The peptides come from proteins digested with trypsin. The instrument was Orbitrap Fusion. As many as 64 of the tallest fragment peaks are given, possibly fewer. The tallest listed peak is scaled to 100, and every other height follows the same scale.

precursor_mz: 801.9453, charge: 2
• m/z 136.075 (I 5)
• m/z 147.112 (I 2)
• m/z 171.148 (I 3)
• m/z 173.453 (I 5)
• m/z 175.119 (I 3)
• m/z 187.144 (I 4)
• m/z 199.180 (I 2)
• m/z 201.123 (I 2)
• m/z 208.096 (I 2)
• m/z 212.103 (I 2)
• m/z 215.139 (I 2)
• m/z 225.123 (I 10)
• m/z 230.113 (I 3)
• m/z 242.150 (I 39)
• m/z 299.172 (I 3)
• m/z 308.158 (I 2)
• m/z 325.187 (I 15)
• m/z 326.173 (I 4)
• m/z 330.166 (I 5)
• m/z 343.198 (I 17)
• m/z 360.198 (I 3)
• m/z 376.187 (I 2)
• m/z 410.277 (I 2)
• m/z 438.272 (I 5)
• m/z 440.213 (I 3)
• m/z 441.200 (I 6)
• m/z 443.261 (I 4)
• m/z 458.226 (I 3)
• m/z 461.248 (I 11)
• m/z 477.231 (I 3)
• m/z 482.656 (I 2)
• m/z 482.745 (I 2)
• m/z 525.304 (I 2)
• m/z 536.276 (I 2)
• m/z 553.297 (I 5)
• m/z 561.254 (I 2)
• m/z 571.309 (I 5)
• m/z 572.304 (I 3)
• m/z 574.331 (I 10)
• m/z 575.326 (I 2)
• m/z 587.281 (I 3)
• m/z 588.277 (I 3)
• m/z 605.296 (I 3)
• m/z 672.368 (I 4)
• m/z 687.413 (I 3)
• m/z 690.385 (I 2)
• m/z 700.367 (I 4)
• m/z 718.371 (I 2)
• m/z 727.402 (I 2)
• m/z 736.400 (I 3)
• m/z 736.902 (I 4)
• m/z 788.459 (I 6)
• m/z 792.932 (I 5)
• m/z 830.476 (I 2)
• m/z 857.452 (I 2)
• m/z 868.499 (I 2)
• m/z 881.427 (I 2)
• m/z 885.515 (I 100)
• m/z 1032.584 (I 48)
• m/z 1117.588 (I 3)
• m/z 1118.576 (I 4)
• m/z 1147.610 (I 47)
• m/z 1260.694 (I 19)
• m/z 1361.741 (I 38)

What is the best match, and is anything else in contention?
1) IQTLDFPTLLTNAR, probability 99%

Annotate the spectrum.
{"y1": 175.119, "y3": 360.198, "y4": 461.248, "y5": 574.331, "y6": 687.413, "y7": 788.459, "y8": 885.515, "y8^2": 443.261, "y9": 1032.584, "y10": 1147.610, "y11": 1260.694, "y12": 1361.741, "b2": 242.150, "b3": 343.198, "b5": 571.309, "b6": 718.371, "y12-H2O^2": 672.368, "y13-H2O^2": 736.400, "b2-NH3": 225.123, "b3-H2O": 325.187, "b3-NH3": 326.173, "b4-H2O": 438.272, "b5-H2O": 553.297, "b6-H2O": 700.367, "a6": 690.385, "internal TL-CO": 187.144, "internal QT-H2O": 212.103, "internal TL": 215.139, "internal QT": 230.113, "internal TLD": 330.166, "internal LDF": 376.187, "internal QTLD": 458.226, "internal TLDF": 477.231, "y13-H2O^2 iso1": 736.902}

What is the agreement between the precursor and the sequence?
Theoretical m/z = 801.9461, thus error = -1.0 ppm.

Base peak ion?
The peak at m/z 885.515 is the ion y8, which here means the last 8 residues (PTLLTNAR), charge 1+.

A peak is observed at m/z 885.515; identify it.
That's y8 at m/z 885.515, in other words the last 8 residues (PTLLTNAR), charge 1+.

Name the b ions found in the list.
b2, b3, b5 and b6.